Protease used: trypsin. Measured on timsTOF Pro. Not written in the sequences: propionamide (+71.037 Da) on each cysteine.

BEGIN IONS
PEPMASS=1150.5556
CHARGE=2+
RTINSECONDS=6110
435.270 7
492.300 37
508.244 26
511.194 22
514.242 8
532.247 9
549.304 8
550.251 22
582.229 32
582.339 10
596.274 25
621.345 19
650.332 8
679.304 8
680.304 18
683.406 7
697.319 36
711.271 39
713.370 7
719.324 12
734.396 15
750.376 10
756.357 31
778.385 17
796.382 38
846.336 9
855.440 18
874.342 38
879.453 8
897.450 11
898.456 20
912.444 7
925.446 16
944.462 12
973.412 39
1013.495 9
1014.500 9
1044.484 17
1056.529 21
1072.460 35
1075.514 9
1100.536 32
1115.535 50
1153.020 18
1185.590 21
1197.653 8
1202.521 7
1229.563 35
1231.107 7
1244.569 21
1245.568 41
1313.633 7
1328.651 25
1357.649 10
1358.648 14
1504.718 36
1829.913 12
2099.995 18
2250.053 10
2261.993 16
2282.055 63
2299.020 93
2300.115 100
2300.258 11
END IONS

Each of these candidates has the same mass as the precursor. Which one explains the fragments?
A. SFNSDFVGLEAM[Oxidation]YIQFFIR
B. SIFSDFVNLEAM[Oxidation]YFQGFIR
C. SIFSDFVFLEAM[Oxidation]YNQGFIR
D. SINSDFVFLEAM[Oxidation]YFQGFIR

SIFSDFVFLEAM[Oxidation]YNQGFIR, option C.

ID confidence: 0.99
Annotation: 435.270 [y3] | 492.300 [y4] | 734.396 [y6] | 897.450 [y7] | 1044.484 [y8] | 1115.535 [y9] | 1244.569 [y10] | 1357.649 [y11] | 1504.718 [y12] | 2099.995 [y17] | 550.251 [b5] | 697.319 [b6] | 796.382 [b7] | 1056.529 [b9] | 1185.590 [b10] | 532.247 [b5-H2O] | 679.304 [b6-H2O] | 778.385 [b7-H2O] | 925.446 [b8-H2O] | 1358.648 [y11 isotope]